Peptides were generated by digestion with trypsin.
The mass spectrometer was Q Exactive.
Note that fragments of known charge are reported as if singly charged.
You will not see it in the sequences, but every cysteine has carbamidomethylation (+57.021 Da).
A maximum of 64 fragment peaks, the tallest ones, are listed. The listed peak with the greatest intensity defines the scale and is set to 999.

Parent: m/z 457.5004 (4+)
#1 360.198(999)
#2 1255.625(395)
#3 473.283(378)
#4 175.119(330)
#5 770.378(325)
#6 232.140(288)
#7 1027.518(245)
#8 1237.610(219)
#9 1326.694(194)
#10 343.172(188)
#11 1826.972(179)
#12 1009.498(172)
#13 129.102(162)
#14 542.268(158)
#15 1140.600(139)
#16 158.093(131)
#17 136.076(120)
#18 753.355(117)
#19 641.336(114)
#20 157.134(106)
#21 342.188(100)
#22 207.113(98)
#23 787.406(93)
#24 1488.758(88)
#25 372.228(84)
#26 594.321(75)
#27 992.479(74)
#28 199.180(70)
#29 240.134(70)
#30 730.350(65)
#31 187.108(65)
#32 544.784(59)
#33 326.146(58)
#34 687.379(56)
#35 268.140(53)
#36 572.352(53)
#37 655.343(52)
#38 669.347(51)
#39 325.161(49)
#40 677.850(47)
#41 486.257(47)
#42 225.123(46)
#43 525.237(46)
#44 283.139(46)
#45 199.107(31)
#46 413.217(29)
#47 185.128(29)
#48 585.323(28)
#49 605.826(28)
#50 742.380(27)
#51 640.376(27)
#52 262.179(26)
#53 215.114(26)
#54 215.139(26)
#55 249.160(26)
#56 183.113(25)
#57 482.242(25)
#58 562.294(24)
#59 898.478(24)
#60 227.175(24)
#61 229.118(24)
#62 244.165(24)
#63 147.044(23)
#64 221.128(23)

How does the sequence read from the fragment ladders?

Precursor: m/z 457.5004; charge: 4+; neutral mass: 1825.972 Da.

From the C-terminus, the y series, with water plus one proton (19.018) as its origin:
y1 175.119: +156.101 = R
y2 232.140: +57.021 = G
y3 360.198: +128.058 = Q
y4 473.283: +113.085 = L/I
y5 572.352: +99.069 = V
y6 687.379: +115.027 = D
Last y ion to whole peptide (MH+): 1139.60 = an open gap

b series | from N-terminus | start H+ (1.007):
b(n) 542.268: +541.261 = an open gap
b(n) 641.336: +99.068 = V
b(n) 770.378: +129.042 = E
b(n) 898.478: +128.100 = K
b(n) 1027.518: +129.040 = E
b(n) 1140.600: +113.082 = L/I
b(n) 1255.625: +115.025 = D

What the steps support is [gap 541.261]VEKELDVLQGR; they leave the rest open. L stands for leucine or isoleucine, which have the same mass.

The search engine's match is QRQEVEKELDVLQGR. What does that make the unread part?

541.261 = QRQE (calculated 541.261)
Peptide mass: 1825.965 Da (calculated).

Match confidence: 0.99
Peak labels: 175.119 [y1], 232.140 [y2], 360.198 [y3], 473.283 [y4], 572.352 [y5], 687.379 [y6], 207.113 [b3++], 542.268 [b4], 641.336 [b5], 770.378 [b6], 898.478 [b7], 1027.518 [b8], 1140.600 [b9], 1255.625 [b10], 677.850 [b11++], 158.093 [y1-NH3], 215.114 [y2-NH3], 342.188 [y3-H2O], 268.140 [b2-NH3], 525.237 [b4-NH3], 753.355 [b6-NH3], 1009.498 [b8-H2O], 562.294 [b9-NH3++], 1237.610 [b10-H2O], 742.380 [a6], 1826.972 [parent], 229.118 [EV internal], 486.257 [EVEK internal]